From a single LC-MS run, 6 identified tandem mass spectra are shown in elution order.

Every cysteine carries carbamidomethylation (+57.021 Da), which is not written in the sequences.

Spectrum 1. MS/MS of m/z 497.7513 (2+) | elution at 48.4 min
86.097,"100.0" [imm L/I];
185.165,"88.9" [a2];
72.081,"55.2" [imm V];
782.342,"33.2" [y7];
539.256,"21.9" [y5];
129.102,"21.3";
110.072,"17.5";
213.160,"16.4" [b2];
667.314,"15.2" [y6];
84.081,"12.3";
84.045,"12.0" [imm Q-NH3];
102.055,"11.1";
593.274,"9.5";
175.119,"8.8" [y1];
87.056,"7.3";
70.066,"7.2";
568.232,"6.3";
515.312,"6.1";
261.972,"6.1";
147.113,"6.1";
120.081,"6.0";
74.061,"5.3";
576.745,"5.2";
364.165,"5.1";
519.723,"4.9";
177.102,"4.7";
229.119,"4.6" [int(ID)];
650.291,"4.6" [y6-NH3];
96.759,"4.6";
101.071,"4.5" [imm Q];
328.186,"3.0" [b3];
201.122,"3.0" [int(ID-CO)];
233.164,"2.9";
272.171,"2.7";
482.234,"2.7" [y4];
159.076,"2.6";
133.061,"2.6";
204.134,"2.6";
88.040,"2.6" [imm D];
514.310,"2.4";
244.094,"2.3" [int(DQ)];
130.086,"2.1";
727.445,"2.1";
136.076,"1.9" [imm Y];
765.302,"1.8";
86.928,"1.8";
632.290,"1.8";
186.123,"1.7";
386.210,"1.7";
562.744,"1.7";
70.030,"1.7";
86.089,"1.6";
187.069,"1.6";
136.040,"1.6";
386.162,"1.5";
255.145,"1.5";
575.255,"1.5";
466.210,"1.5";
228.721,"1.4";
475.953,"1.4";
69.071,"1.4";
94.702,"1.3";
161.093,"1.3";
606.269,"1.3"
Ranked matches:
* VIDQGGSYR, almost certain, 99%
PTMs: none; Molecular formula: C42H67N13O15; Explained intensity: 66%; Order not fixed by the main ion series: V1-I2, G6-Y8

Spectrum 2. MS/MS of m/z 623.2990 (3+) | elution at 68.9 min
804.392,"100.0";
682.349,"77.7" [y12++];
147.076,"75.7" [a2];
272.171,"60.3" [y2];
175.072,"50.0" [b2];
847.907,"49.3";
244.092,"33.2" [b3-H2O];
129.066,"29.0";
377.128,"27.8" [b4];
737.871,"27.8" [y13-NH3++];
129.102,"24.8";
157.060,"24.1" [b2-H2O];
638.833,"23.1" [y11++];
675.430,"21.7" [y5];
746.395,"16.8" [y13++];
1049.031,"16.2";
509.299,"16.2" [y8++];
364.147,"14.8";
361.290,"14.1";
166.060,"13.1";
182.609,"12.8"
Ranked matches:
* SSSDQSSGDNLDKFKPR, highly likely, 90%
PTMs: none; Molecular formula: C76H122N24O31; Explained intensity: 62%; Order not fixed by the main ion series: S3-D4, S7-D9, N10-D12, K13-K15, P16-R17

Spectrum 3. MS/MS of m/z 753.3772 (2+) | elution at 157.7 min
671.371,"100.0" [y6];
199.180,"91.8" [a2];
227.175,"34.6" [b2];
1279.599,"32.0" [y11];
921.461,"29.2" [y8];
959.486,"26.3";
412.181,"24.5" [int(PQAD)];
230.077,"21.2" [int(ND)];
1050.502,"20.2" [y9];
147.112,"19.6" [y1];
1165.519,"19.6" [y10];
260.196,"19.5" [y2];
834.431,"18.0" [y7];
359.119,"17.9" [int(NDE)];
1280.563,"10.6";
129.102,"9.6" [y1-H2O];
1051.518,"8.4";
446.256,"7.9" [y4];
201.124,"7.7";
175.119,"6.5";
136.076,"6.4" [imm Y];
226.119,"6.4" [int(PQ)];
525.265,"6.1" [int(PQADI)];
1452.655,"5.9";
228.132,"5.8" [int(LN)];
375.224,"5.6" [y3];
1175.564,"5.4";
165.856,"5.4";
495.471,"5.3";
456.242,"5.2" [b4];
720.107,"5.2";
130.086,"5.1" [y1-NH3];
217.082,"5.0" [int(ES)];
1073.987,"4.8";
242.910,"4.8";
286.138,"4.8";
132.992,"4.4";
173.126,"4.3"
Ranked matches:
* LLNDESYPQADIK, almost certain, 99%
PTMs: none; Molecular formula: C66H104N16O24; Explained intensity: 82%; Order not fixed by the main ion series: P8-Q9

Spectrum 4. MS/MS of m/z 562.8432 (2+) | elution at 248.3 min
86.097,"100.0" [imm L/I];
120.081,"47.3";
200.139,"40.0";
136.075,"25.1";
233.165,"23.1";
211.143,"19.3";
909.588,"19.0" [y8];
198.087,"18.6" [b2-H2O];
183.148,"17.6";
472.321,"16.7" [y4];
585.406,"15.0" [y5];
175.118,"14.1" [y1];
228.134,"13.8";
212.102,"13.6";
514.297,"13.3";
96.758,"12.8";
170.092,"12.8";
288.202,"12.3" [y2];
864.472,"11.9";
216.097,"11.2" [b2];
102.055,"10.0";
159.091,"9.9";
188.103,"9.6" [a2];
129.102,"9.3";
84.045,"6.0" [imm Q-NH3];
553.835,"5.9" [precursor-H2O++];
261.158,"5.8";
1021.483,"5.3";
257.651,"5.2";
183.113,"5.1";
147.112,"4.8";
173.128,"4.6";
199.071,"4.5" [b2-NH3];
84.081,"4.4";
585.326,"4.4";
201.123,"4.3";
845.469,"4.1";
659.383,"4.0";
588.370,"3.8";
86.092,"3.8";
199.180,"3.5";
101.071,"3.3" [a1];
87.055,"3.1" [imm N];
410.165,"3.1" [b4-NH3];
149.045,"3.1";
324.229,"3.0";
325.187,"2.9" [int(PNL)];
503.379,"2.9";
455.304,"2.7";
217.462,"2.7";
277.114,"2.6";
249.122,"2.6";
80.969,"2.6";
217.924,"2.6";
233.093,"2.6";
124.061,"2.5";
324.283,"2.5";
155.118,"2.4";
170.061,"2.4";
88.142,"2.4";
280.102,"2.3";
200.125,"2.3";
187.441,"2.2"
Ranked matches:
* QSPNLIALLR, almost certain, 99%
PTMs: none; Molecular formula: C50H89N15O14; Explained intensity: 39%; Order not fixed by the main ion series: Q1-S2, P3-L5, A7-L8

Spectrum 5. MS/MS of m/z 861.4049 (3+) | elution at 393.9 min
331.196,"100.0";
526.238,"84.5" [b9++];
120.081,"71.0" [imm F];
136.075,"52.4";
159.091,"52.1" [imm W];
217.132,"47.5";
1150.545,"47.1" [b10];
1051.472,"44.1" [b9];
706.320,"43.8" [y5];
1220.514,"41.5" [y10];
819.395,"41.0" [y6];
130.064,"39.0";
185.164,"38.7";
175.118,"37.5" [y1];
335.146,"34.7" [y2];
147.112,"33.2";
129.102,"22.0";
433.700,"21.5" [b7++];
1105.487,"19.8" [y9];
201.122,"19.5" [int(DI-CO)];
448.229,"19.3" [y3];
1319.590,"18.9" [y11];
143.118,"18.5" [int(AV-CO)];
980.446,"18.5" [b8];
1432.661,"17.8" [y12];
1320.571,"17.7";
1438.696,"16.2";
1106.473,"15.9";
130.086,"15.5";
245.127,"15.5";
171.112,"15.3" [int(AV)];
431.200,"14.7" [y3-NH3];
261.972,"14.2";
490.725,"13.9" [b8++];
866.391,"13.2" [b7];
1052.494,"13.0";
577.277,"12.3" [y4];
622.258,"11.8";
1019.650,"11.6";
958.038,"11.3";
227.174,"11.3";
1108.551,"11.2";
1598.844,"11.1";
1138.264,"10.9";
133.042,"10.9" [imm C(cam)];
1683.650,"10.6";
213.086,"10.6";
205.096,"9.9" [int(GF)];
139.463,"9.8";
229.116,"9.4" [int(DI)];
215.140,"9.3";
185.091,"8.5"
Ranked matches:
* RFDGFGWNAVIVDGNDIEELCR, almost certain, 99%
PTMs: only the fixed ones; Molecular formula: C113H168N32O36S; Explained intensity: 57%; Order not fixed by the main ion series: R1-W7, G14-D16

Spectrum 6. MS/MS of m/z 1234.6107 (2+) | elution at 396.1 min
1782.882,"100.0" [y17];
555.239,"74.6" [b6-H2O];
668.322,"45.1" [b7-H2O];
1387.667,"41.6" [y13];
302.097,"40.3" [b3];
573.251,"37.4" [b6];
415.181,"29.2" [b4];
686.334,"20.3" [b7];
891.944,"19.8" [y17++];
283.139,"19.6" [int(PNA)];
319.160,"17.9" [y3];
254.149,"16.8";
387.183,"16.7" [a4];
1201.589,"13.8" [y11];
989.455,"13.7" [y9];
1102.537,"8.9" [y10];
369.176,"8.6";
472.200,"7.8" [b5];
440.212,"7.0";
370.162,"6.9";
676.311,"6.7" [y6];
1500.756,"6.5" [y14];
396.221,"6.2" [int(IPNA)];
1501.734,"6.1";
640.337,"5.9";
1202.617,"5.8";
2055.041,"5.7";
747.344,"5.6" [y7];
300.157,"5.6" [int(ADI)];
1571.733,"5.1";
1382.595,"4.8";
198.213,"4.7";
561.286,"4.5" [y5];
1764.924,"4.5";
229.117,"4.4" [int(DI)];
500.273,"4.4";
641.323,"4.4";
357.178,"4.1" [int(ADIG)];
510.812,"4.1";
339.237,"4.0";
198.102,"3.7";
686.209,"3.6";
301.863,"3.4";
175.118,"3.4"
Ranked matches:
* DADIGTIPNAIGEVLNQADEIGDK, almost certain, 99%
PTMs: none; Molecular formula: C104H170N28O41; Explained intensity: 83%; Order not fixed by the main ion series: D1-D3, P8-A10, G12-E13, N16-Q17, E20-I21, G22-K24

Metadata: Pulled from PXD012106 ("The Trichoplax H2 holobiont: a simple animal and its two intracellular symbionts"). Sampled organism(s): Trichoplax sp. H2. Metaproteomics of whole Trichoplax H2 animals hosting two intracellular bacterial symbionts. Pooled samples of 10 or 30 individuals were analysed to characterise symbiont physiology. No experimental contrast between conditions is designed. Cleavage enzyme: trypsin. Peptides were fragmented with HCD and the spectra were recorded on Q Exactive.